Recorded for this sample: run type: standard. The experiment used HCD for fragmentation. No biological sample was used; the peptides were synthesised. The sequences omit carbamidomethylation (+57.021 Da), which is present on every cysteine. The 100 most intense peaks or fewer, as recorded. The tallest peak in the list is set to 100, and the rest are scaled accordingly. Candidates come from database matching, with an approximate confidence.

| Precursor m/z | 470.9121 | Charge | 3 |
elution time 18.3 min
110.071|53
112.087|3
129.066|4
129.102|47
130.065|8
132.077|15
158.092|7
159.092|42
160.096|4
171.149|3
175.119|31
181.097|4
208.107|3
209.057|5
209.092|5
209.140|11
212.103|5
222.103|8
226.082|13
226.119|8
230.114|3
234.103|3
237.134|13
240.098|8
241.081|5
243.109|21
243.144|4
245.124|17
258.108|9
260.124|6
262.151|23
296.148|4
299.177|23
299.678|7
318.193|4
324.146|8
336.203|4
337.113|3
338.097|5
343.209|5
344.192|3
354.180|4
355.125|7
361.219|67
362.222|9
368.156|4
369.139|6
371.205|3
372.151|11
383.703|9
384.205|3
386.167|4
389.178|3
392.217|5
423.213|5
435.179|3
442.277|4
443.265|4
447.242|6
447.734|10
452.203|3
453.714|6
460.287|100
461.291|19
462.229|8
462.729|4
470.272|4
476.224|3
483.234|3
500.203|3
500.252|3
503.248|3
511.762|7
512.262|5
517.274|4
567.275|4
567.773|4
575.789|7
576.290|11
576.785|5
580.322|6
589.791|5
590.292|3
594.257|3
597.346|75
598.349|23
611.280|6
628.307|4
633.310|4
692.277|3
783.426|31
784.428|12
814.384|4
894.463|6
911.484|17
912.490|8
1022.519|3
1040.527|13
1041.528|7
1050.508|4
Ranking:
1. KNQEQWHVVSR (confidence 0.99)
Chemical formula: C61H95N21O18; Monoisotopic mass: 1409.7164 Da; Backbone bonds with an ion: 9 of 10; Stretches of unproven order: K1-N2
Fragment ions: 110.071 immonium H | 112.087 immonium R-NH3 | 158.092 y1-NH3 | 159.092 immonium W | 160.096 immonium W 13C | 175.119 y1 | 209.140 HV-CO internal | 226.119 b2-NH3 | 230.114 QE-CO internal | 237.134 HV internal | 240.098 QE-H2O internal | 243.109 NQ internal | 243.144 b2 | 245.124 y2-NH3 | 258.108 QE internal | 262.151 y2 | 296.148 WH-CO internal | 299.177 y5++ | 299.678 y5++ 13C | 324.146 WH internal | 336.203 HVV internal | 343.209 a3 | 344.192 y3-NH3 | 354.180 b3-NH3 | 361.219 y3 | 362.222 y3 13C | 368.156 QEQ-H2O internal | 371.205 b3 | 372.151 NQE internal | 383.703 y6-NH3++ | 384.205 y6-NH3++ 13C | 386.167 QEQ internal | 392.217 y6++ | 423.213 WHV internal | 442.277 y4-H2O | 443.265 y4-NH3 | 447.242 y7-H2O++ | 447.734 y7-NH3++ | 452.203 QWH internal | 460.287 y4 | 461.291 y4 13C | 476.224 b7++ | 511.762 y8-H2O++ | 512.262 y8-H2O++ 13C | 575.789 y9-H2O++ | 580.322 y5-NH3 | 597.346 y5 | 598.349 y5 13C | 611.280 b5-NH3 | 628.307 b5 | 633.310 y10-NH3++ | 783.426 y6 | 784.428 y6 13C | 814.384 b6 | 894.463 y7-NH3 | 911.484 y7 | 912.490 y7 13C | 1022.519 y8-H2O | 1040.527 y8 | 1041.528 y8 13C | 1050.508 b8